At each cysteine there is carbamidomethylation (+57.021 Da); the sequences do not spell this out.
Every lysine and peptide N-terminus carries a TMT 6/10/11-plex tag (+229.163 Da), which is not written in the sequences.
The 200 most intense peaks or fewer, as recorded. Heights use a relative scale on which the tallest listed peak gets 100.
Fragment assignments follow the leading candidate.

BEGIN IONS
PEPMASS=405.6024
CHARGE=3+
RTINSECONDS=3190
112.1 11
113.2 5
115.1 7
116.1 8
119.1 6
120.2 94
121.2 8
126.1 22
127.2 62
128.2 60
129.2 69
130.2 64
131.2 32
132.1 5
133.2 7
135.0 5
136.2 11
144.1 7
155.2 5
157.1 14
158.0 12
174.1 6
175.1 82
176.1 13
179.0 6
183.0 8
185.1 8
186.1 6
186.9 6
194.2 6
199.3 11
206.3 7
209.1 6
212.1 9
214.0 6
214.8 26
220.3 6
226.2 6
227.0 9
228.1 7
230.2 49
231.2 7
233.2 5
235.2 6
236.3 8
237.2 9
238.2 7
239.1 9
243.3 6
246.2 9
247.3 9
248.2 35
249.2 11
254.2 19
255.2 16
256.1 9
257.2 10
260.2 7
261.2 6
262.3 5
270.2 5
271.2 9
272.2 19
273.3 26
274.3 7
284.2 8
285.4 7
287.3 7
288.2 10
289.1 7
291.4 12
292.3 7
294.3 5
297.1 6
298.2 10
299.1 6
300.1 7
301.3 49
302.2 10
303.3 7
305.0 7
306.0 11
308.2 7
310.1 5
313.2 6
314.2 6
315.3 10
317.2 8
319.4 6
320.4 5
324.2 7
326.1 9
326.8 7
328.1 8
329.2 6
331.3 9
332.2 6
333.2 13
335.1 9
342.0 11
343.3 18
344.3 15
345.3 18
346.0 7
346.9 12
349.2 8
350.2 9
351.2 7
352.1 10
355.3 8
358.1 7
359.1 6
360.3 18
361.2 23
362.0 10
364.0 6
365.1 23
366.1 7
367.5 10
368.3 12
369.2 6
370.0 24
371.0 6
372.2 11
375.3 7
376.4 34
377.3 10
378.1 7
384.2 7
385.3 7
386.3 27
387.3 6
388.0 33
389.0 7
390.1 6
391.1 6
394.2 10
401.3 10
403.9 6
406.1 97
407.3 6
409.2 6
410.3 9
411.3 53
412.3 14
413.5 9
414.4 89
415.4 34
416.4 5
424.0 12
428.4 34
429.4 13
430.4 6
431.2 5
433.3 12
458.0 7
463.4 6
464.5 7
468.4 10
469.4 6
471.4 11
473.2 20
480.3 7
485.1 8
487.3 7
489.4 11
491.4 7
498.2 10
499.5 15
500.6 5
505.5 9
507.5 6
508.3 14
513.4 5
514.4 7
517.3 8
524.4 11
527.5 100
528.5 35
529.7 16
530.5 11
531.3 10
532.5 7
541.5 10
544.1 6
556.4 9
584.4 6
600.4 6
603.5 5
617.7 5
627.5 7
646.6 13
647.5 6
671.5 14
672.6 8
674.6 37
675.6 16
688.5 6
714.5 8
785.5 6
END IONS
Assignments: 527.5: b3; 120.2: imm F; 414.4: b2; 175.1: y1; 301.3: b1; 674.6: b4; 528.5: b3 isotope; 428.4: y3; 415.4: b2 isotope; 386.3: a2; 273.3: a1; 675.6: b4 isotope; 499.5: a3; 429.4: y3 isotope; 401.3: y6++; 331.3: y2; 410.3: y3-H2O; 271.2: y4++; 688.5: y5
Ranking: {"ALLFIPRR": 0.99}
Elemental formula: C55[13C]4H100N15[15N]O11
Calculated mass: 1213.7862 Da
Share of listed intensity explained: 25%
Bond coverage: 7 of 7
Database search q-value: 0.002
Protein: Heat shock protein HSP 90-beta (HSP90AB1, P08238)
Position in protein: 331-338
Species: Homo sapiens
Order not shown by the fragments: none

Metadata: Sample: Homo sapiens. Protein digestion was performed with trypsin. Acquisition details: instrument Orbitrap Fusion, fragmentation HCD. Fragments were measured at unit resolution, so match them within 0.5 m/z.